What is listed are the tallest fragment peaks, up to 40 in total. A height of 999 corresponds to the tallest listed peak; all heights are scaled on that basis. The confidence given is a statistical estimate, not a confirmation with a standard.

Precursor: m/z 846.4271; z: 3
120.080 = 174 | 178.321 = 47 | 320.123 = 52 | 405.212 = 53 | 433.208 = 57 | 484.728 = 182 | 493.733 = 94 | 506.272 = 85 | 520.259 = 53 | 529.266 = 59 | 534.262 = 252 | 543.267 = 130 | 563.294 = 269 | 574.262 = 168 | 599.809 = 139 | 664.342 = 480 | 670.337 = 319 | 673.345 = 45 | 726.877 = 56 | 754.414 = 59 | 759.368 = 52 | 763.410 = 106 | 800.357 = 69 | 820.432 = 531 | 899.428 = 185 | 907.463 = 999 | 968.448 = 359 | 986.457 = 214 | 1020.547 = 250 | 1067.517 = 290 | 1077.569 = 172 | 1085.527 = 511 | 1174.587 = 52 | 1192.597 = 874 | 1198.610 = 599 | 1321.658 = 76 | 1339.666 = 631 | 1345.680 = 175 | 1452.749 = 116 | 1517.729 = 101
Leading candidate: SYVHSPEVSVLFDGLSGVTGPYAR (prob. 0.99)
Modified residues: none
Chemical formula: C115H173N29O36
Calculated mass: 2536.2598 Da
Share of listed intensity explained: 97%
Cleavages seen: 15 of 23
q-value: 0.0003
Observed mass: 2536.259 Da
Stretches of unproven order: S1-S5, P6-E7, P21-R24
Ion assignments: y4+ at 506.272, y5+ at 563.294, y6+ at 664.342, y7+ at 763.410, y8+ at 820.432, y9+ at 907.463, y10+ at 1020.547, y11+ at 1077.569, y12+ at 1192.597, y13+ at 1339.666, y13++ at 670.337, y14+ at 1452.749, y14++ at 726.877, b5+ at 574.262, b7+ at 800.357, b8+ at 899.428, b9+ at 986.457, b9++ at 493.733, b10+ at 1085.527, b10++ at 543.267, b11+ at 1198.610, b11++ at 599.809, b12+ at 1345.680, b12++ at 673.345, b14+ at 1517.729, b14++ at 759.368, y12-H2O+ at 1174.587, y13-H2O+ at 1321.658, b9-H2O+ at 968.448, b9-H2O++ at 484.728, b10-H2O+ at 1067.517, b10-H2O++ at 534.262, internal-FDG at 320.123, internal-LFDG at 433.208, F immonium at 120.080

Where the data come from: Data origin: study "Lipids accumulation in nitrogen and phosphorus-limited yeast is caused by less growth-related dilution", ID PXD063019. The study's record names Yarrowia lipolytica and Rhodotorula toruloides. Conditions of this sample: strain: IFO0880; material: cells; method: label-free data-dependent acquisition, Orbitrap Fusion Lumos. Peptides were generated by digestion with trypsin. The spectra were recorded with HCD fragmentation.